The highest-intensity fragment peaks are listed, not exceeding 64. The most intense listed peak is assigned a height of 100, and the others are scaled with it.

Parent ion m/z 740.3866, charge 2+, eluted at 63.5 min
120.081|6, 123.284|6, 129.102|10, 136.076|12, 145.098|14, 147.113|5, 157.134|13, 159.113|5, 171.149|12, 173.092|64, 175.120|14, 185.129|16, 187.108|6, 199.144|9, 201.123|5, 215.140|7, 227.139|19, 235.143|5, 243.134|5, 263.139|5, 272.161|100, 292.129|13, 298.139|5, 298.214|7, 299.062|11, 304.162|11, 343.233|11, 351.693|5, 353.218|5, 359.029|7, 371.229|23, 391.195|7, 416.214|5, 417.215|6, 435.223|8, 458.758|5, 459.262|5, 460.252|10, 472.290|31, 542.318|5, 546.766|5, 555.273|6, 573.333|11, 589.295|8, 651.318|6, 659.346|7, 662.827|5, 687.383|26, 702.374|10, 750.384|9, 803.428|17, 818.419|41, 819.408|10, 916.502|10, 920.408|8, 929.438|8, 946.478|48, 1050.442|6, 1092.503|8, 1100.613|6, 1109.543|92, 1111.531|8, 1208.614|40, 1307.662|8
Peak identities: 175.12 is y1+ +R | 472.29 is y4+ +PTV | 573.33 is y5+ +T | 687.38 is y6+ +N | 818.42 is y7+ +M | 946.48 is y8+ +Q | 1109.54 is y9+ +Y | 555.27 is y9++ | 1208.61 is y10+ +V | 173.09 is b2+ +TA | 272.16 is b3+ +V | 371.23 is b4+ +V | 546.77 is y9-NH3++ | 353.22 is b4-H2O+ | 145.10 is a2+ | 343.23 is a4+ | 171.15 is int VV-CO | 199.14 is int VV | 201.12 is int TV | 235.14 is int VY-CO | 263.14 is int VY | 292.13 is int YQ | 391.20 is int VYQ | 136.08 is immonium Y
Assignment: TAVVYQMNTPTVR
Confidence in the match: 99%
Mods: none
Elemental formula: C64H106N18O20S
Calculated mass: 1478.7551 Da
Precursor mass error: +2.4 ppm
Bond coverage: 9 of 12
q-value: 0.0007
Protein match: Uncharacterized protein (WBGene00274213, A0A2A6BNK8)
Location: 597-609
Precursor neutral mass: 1478.759 Da
Residues whose order the peaks leave open: T1-A2, P10-V12

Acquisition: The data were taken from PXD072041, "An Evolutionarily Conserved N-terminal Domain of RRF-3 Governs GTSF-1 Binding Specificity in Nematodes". The study's record names Caenorhabditis briggsae and Pristionchus pacificus. The sample: material: whole animals (gravid adults); genotype: wild type; treatment: IgG control (rabbit IgG); time: adult; extract: immunoprecipitation. Digestion was done with trypsin. Instrument = Q Exactive Plus; fragmentation = HCD.